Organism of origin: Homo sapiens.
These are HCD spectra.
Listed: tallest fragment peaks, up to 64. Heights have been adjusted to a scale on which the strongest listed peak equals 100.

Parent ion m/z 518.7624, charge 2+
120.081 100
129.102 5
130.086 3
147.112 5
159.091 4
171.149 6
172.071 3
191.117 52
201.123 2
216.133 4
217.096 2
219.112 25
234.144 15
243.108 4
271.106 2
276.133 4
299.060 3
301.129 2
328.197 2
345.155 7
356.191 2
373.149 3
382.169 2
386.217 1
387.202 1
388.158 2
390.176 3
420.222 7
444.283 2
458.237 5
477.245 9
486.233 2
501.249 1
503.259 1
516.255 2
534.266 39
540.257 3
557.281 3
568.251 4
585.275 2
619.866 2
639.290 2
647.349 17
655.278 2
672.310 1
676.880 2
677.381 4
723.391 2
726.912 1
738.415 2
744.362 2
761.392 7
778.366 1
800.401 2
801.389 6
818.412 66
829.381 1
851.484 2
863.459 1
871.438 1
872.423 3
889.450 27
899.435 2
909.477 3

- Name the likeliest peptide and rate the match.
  {"FAGNLGGWSK": "99%"}

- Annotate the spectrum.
  147.112 = y1 | 234.144 = y2 | 420.222 = y3 | 477.245 = y4 | 534.266 = y5 | 647.349 = y6 | 761.392 = y7 | 818.412 = y8 | 889.450 = y9 | 219.112 = b2 | 276.133 = b3 | 390.176 = b4 | 503.259 = b5 | 129.102 = y1-H2O | 130.086 = y1-NH3 | 216.133 = y2-H2O | 516.255 = y5-H2O | 744.362 = y7-NH3 | 800.401 = y8-H2O | 801.389 = y8-NH3 | 871.438 = y9-H2O | 872.423 = y9-NH3 | 373.149 = b4-NH3 | 486.233 = b5-NH3 | 191.117 = a2 | 172.071 = int GN | 243.108 = int AGN | 301.129 = int GGW | 356.191 = int AGNL | 388.158 = int GGWS | 120.081 = imm(F) | 159.091 = imm(W)

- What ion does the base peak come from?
  The peak at m/z 120.081 is assigned to imm(F), which represents the immonium ion of phenylalanine.